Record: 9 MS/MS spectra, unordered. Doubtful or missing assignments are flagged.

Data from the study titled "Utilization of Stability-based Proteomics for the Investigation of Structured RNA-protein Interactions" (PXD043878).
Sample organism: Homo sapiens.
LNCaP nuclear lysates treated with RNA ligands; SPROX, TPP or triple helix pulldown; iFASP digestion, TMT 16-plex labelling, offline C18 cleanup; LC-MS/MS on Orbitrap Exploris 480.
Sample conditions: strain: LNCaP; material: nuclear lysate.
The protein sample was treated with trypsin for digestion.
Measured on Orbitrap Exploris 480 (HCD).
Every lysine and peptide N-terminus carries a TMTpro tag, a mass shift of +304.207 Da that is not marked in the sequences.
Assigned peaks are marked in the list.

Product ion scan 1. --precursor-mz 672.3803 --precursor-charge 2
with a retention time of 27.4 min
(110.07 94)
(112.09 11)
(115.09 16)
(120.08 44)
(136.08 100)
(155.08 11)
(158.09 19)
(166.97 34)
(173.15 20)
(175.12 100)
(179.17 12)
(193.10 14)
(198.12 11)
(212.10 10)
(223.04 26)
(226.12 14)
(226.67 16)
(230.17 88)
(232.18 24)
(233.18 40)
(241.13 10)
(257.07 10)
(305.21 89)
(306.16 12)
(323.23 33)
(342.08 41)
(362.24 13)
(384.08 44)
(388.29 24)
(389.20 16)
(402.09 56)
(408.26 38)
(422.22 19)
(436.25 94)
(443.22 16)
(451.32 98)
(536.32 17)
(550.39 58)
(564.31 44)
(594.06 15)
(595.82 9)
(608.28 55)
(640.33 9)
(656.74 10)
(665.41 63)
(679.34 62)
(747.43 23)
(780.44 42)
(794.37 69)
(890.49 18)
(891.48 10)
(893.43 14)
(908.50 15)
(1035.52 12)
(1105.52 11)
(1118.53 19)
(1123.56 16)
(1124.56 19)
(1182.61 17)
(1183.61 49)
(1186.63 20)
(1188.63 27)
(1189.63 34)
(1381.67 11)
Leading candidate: unknown

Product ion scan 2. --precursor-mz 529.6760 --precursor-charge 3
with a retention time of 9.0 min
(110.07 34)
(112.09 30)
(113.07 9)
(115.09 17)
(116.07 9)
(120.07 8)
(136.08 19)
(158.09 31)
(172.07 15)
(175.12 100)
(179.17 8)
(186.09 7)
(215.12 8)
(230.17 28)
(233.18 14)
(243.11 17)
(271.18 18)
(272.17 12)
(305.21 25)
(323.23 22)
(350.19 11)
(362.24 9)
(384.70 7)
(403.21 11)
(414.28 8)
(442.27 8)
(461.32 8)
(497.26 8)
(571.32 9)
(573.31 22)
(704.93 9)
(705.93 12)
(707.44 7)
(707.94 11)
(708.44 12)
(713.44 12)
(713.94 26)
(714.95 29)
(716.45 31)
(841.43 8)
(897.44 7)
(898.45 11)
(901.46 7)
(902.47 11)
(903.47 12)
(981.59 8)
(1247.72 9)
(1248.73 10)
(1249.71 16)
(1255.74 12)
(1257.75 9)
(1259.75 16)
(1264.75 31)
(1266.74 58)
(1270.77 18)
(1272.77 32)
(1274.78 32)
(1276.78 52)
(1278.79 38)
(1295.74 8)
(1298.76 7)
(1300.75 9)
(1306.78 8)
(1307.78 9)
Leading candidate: none found

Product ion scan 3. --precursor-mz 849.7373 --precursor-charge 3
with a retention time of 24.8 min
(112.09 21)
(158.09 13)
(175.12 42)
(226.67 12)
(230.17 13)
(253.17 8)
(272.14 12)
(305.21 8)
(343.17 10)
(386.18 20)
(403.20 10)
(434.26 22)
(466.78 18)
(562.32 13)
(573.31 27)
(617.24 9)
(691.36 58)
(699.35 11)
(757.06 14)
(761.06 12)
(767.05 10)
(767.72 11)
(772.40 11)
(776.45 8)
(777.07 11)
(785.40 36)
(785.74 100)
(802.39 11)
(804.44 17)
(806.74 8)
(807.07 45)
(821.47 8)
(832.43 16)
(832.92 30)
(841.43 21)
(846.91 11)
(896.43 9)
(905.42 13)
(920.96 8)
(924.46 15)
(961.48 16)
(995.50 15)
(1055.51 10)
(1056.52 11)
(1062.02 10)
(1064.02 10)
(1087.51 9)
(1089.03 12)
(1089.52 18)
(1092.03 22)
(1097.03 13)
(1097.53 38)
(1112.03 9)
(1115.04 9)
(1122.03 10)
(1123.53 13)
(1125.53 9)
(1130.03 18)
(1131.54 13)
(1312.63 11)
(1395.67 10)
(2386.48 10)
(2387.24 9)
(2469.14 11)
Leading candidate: unidentified

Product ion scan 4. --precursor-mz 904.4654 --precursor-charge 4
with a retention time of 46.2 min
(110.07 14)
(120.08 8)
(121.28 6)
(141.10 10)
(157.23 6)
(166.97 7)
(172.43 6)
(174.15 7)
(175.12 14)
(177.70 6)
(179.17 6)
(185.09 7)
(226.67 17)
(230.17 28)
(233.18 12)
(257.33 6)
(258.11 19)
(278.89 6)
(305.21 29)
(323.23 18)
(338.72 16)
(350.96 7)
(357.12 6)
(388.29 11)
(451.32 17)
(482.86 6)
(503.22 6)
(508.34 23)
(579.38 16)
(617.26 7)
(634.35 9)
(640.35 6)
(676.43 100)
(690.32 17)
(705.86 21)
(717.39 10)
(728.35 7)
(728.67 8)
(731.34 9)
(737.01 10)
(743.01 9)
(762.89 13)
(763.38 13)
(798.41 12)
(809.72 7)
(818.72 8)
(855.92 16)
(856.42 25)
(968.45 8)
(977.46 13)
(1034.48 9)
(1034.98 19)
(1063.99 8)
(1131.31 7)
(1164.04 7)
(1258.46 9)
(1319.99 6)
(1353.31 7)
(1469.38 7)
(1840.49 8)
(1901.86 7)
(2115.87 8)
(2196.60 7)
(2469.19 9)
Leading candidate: no peptide assigned

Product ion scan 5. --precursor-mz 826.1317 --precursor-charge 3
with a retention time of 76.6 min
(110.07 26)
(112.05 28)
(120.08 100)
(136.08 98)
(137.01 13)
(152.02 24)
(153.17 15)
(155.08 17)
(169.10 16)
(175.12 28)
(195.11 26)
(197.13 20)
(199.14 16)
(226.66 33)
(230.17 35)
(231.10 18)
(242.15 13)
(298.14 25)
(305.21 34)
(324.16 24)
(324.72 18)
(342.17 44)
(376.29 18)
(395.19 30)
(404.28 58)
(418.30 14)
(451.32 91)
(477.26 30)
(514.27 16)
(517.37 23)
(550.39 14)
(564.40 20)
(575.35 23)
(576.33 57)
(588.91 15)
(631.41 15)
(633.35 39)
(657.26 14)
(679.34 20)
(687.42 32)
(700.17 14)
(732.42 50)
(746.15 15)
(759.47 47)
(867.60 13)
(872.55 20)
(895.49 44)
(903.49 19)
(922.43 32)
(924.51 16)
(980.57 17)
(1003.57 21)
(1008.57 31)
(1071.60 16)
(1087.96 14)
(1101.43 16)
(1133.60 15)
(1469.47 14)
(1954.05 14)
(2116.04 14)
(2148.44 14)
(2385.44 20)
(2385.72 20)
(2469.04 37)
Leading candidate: no confident match

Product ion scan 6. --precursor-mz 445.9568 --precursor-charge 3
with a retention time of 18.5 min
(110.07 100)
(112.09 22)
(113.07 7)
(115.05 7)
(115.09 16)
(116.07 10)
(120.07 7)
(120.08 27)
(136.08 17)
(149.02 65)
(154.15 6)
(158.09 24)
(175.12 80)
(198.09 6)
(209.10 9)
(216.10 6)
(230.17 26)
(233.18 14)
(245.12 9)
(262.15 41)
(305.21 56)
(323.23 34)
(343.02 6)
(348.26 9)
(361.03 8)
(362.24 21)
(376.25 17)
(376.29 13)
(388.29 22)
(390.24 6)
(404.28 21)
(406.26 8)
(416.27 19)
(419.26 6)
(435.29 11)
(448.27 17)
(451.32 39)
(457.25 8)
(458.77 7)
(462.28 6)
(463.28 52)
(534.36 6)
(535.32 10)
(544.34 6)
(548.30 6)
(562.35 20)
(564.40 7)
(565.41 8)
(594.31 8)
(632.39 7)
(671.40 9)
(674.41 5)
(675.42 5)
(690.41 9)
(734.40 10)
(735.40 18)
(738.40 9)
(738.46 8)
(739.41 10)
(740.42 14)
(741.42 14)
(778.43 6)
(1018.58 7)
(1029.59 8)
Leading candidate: no peptide assigned

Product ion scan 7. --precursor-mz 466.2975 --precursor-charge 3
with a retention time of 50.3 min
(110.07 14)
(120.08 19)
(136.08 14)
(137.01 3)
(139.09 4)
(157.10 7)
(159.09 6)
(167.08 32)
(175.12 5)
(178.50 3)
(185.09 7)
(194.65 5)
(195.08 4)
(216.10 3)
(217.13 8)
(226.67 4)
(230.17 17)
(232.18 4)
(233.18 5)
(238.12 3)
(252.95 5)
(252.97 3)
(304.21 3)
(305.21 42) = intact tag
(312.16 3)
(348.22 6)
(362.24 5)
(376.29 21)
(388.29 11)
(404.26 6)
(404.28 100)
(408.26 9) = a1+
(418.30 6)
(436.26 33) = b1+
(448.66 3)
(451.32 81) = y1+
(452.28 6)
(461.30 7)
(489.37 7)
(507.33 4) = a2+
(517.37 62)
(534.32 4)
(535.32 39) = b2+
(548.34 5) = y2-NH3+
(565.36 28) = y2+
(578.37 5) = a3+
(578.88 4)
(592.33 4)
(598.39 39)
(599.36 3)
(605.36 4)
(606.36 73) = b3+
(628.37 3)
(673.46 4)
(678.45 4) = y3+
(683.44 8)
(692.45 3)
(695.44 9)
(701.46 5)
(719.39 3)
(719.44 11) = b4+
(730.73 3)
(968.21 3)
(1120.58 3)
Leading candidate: MVALLNK [good, 90%]
Mods: only the fixed ones
Elemental formula: C51[13C]14H115N11[15N]4O15S
Theoretical neutral mass: 1395.8769 Da
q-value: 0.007
Protein's organism: Homo sapiens

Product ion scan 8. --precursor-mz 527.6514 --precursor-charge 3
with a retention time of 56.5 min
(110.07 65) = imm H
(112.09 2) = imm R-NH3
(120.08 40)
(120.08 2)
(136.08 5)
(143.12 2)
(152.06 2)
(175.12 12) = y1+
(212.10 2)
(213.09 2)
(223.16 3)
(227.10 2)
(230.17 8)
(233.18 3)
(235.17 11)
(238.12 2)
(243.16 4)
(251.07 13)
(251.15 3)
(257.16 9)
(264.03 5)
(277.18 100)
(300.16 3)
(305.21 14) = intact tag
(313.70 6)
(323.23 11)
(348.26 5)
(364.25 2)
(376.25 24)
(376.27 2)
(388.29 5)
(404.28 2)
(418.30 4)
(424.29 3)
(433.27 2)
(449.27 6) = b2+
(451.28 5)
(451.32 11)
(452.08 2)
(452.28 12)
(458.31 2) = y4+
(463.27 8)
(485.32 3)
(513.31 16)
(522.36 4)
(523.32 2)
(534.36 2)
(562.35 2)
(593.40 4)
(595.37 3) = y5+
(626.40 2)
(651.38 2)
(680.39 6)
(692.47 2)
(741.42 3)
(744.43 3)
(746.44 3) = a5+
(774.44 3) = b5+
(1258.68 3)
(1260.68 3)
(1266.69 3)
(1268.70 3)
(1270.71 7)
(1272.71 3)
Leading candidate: GSPIDVLHGLIR [tentative, 45%]

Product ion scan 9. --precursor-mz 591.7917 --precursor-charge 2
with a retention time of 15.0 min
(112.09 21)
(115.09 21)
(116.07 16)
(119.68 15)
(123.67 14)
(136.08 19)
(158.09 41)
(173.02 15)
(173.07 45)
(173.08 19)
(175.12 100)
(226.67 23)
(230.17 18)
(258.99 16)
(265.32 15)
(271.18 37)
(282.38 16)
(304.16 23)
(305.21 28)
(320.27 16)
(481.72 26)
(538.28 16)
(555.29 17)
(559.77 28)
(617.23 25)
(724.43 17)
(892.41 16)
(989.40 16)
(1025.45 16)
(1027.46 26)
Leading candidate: unknown